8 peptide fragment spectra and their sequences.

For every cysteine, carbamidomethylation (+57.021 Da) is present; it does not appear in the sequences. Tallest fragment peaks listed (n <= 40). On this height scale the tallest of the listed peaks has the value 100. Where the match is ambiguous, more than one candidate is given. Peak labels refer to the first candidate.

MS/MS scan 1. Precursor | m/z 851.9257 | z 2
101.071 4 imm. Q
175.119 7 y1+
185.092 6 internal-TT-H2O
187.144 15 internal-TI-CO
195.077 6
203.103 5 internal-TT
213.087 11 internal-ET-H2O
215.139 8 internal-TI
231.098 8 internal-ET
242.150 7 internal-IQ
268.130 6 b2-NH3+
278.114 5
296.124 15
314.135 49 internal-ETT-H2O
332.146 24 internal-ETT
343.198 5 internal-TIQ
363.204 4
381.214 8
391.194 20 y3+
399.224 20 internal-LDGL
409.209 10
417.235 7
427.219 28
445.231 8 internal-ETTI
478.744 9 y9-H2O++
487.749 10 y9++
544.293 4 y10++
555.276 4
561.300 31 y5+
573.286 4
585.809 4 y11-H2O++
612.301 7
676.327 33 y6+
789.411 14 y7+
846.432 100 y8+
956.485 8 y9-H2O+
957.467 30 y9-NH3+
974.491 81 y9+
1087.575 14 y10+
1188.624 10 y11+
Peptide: [+42.0106]-NKETTIQGLDGLSER (90%)
Mass error: -9.7 ppm
Matched intensity: 85%
Source protein: Fructose-bisphosphate aldolase B (ALDOB, P05062)
Organism: Homo sapiens
Stretches of unproven order: N1-T4, G11-L12, S13-E14

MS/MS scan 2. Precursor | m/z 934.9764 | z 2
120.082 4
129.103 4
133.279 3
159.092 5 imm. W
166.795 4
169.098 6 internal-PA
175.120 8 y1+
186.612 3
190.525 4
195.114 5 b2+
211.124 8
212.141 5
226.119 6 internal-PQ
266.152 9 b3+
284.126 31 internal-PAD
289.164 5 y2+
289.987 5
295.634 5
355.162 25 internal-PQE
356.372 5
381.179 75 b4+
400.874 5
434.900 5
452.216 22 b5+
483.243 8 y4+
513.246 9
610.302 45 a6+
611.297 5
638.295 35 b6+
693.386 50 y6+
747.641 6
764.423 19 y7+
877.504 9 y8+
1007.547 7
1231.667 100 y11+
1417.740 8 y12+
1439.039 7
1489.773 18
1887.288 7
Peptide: PPADAWPQELAPIGHNR (99%)
Mass error: +2.8 ppm
Matched intensity: 80%
Source protein: L-dopachrome tautomerase (DCT, P40126)
Organism: Homo sapiens
Stretches of unproven order: P7-E9, P12-I13, G14-H15

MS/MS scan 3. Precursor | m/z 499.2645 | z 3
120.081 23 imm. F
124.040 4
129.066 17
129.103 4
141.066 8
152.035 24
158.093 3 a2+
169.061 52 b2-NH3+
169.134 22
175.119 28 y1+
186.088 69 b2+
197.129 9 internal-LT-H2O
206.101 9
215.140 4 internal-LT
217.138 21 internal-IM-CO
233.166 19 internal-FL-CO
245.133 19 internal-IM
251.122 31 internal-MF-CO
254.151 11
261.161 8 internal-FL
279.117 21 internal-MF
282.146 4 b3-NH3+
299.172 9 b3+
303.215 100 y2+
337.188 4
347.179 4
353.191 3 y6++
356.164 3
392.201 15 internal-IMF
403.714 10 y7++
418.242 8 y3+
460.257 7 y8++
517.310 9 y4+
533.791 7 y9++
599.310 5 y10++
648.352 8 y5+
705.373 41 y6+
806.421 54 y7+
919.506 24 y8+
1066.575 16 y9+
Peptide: GQIMFLTGMVDKR (99%)
Mass error: +2.0 ppm
Matched intensity: 85%
Source protein: Eukaryotic peptide chain release factor GTP-binding subunit ERF3B (GSPT2, Q8IYD1)
Organism: Homo sapiens
Stretches of unproven order: G1-Q2

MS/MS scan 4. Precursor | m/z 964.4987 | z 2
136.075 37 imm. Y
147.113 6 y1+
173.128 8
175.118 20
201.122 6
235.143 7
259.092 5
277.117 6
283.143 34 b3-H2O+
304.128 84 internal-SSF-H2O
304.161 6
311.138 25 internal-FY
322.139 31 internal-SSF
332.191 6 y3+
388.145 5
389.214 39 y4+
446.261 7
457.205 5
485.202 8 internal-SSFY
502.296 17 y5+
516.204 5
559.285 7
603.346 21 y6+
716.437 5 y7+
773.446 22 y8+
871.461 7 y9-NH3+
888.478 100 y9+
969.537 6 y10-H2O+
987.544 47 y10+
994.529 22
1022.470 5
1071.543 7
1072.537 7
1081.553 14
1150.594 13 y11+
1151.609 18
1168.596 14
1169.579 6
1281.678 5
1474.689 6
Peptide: GKDRSSFYVN[+0.9840]GLTLGGQK (99%)
Mass error: +1.5 ppm
Matched intensity: 73%
Source protein: Profilin-1 (PFN1, P07737)
Organism: Homo sapiens
Stretches of unproven order: G1-F7, G16-Q17

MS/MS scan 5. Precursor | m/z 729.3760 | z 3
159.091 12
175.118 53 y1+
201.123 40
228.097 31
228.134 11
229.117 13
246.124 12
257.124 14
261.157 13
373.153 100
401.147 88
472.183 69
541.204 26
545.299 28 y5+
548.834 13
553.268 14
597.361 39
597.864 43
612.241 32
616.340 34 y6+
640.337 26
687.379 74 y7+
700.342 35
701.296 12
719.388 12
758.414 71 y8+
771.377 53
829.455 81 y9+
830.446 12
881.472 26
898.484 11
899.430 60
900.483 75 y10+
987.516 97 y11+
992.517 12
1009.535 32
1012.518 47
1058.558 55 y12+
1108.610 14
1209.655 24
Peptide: [+42.0106]-LNTLARCSGIASAAAAAVEAAR (90%)
Mass error: -9.7 ppm
Matched intensity: 37%
Source protein: Nicotinate-nucleotide pyrophosphorylase [carboxylating] (QPRT, Q15274)
Organism: Homo sapiens
Stretches of unproven order: L1-I10, V18-A21

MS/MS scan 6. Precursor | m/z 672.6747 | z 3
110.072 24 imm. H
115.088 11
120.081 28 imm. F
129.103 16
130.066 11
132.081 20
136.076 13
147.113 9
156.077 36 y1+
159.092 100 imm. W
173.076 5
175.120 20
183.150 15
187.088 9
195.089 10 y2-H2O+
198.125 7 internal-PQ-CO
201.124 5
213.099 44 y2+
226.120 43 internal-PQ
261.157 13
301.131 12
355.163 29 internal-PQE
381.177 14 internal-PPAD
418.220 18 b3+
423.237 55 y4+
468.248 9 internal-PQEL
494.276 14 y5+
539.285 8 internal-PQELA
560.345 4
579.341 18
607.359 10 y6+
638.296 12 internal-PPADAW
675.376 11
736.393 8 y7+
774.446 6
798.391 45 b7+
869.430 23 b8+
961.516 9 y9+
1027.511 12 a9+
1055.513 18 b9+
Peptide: RFNPPADAWPQELAPIGH (99%)
Mass error: +0.5 ppm
Matched intensity: 75%
Source protein: L-dopachrome tautomerase (DCT, P40126)
Organism: Homo sapiens
Stretches of unproven order: R1-N3, P4-D7, P10-Q11, P15-I16

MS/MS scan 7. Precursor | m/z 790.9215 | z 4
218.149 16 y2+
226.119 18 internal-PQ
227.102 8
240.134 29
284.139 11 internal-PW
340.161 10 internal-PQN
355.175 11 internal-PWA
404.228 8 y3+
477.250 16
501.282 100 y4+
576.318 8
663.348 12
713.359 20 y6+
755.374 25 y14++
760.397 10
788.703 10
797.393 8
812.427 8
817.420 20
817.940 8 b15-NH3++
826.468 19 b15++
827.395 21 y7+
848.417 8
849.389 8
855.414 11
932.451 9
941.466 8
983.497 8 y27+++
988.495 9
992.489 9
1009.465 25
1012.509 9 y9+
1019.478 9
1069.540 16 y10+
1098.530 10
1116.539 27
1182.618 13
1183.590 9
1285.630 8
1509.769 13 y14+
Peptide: LVEKGDVAFVKHQTVPQNTGGKNPDPWAK (90%)
Mass error: +3.3 ppm
Matched intensity: 51%
Source protein: Serotransferrin (TF, P02787)
Organism: Homo sapiens
Stretches of unproven order: L1-V2, E3-V15, P16-T19, G21-K22, P24-D25, A28-K29

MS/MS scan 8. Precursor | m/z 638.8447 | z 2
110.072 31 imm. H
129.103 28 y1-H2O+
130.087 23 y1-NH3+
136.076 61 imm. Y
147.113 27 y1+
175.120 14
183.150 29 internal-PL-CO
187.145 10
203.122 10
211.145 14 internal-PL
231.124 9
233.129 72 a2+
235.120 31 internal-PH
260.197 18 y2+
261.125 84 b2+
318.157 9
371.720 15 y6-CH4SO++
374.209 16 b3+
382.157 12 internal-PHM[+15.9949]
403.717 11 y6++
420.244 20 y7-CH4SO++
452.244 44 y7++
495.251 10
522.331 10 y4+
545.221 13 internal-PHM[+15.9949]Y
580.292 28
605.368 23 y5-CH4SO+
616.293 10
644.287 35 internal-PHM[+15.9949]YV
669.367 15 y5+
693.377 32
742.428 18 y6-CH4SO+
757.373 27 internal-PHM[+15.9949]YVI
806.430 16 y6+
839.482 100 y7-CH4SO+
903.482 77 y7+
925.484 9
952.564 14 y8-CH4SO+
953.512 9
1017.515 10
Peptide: YPLPHM[+15.9949]YVIK (99%)
Mass error: +4.9 ppm
Matched intensity: 85%
Source protein: Succinate dehydrogenase [ubiquinone] iron-sulfur subunit, mitochondrial (SDHB, P21912)
Organism: Homo sapiens
Stretches of unproven order: Y1-P2, Y7-V8

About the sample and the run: Material from Homo sapiens was analysed. Precursors were fragmented using HCD.